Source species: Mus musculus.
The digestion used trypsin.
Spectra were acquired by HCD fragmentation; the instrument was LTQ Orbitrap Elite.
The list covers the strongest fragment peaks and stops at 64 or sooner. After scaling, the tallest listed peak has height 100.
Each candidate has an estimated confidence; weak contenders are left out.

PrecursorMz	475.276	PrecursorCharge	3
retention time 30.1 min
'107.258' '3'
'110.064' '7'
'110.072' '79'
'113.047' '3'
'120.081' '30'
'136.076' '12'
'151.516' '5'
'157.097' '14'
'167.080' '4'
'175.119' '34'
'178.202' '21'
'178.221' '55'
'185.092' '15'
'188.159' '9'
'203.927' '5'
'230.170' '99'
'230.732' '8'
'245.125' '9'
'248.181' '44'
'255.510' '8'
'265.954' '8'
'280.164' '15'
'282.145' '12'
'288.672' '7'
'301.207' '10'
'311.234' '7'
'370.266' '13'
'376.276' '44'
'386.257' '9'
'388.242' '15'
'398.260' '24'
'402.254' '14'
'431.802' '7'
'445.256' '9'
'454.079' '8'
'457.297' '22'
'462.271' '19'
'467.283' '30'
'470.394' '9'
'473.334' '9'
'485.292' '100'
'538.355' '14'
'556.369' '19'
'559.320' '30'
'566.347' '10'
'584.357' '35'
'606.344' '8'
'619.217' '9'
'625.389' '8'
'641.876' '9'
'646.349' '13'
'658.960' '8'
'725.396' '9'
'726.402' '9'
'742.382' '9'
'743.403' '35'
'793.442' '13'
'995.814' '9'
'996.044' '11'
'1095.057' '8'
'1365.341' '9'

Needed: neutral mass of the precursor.
Applying (m/z − 1.00728) × 3 yields 1422.806 Da.

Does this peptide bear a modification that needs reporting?
Yes, this peptide has a TMT 6/10/11-plex tag on the N-terminus.

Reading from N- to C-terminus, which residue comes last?
R (arginine).

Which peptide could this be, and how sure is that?
(+229.16)-PASVPPSPSLSR
Match confidence: 98%

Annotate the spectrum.
175.119 (y(1)), 230.170 (tag ion), 245.125 (y(2)-NH3), 280.164 (y(5)²⁺), 282.145 (internal PPS), 370.266 (a(2)), 398.260 (b(2)), 457.297 (a(3)), 462.271 (y(4)), 467.283 (b(3)-H2O), 485.292 (b(3)), 556.369 (a(4)), 559.320 (y(5)), 566.347 (b(4)-H2O), 584.357 (b(4)), 646.349 (y(6)), 725.396 (y(7)-H2O), 743.403 (y(7))